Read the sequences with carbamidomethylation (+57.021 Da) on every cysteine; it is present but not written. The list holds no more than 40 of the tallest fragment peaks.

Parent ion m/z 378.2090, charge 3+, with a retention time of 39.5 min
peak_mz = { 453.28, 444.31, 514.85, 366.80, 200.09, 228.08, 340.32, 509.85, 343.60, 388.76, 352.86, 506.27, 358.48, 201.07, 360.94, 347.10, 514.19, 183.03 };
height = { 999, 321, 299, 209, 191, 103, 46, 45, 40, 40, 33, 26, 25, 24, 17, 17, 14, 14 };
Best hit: NIENGVAHIR(+10) (80%); alternatively something unlisted (20%)
Assignments:
453.28,y8 2+
444.31,y8-H2O 2+
200.09,a2
228.08,b2
509.85,y9 2+
388.76,y7 2+
506.27,y4

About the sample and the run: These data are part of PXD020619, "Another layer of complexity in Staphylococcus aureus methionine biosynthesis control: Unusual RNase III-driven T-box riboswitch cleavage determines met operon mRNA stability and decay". Taxonomy: Staphylococcus aureus subsp. aureus str. Newman. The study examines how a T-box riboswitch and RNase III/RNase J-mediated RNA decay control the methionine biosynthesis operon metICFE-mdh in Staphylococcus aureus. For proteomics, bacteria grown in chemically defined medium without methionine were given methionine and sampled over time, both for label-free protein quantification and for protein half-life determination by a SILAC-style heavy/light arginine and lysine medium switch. Digested with trypsin. The technique used to fragment the peptides was CID. The fragment scans are low resolution (about ±0.5 m/z).